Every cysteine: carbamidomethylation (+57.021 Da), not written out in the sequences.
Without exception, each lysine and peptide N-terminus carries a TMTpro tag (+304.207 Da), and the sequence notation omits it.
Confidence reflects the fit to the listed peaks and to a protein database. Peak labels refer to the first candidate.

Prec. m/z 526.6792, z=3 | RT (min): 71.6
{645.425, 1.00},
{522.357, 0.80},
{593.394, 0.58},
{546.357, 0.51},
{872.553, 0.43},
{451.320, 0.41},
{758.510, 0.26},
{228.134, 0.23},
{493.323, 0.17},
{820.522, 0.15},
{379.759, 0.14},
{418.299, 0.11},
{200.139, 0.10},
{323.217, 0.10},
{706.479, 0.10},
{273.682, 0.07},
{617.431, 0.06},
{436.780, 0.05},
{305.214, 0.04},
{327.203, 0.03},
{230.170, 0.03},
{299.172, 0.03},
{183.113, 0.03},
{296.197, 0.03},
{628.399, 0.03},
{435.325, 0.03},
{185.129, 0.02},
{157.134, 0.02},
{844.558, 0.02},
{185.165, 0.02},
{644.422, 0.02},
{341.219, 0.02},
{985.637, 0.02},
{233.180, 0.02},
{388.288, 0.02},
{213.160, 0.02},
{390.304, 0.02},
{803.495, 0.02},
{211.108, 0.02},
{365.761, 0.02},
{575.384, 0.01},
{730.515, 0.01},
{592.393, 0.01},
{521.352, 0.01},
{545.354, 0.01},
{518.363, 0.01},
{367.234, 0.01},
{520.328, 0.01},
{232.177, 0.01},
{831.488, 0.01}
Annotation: 157.13 internal-LA-CO, 185.13 internal-LA, 185.17 internal-VI-CO, 200.14 internal-QV-CO, 213.16 internal-VI, 228.13 internal-QV, 299.17 internal-NLA, 305.21 cleaved tag, 327.20 internal-VIN, 341.22 internal-QVI, 390.30 a1, 418.30 b1, 451.32 y1, 518.36 a2, 522.36 y2, 546.36 b2, 575.38 y3-H2O, 593.39 y3, 617.43 a3, 628.40 b3-NH3, 645.43 b3, 706.48 y4, 730.52 a4, 758.51 b4, 803.50 y5-NH3, 820.52 y5, 844.56 a5, 872.55 b5, 985.64 b6
Candidates, best first:
1) LQVINLAAK (prob. 99%)
Modifications: only the fixed ones
Molecular formula: C60[13C]14H130N14[15N]4O18
Calculated mass: 1577.0162 Da
Mass error: -0.2 ppm
Share of listed intensity explained: 86%
Cleavages seen: 8 of 8
Protein's organism: Mus musculus

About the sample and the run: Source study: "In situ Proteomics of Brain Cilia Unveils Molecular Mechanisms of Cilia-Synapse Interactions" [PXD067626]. Origin (species): Mus musculus. Sample conditions: extract: streptavidin-enriched biotinylated proteins; fraction: fraction 11. The digesting enzyme was trypsin. Fragmentation = HCD.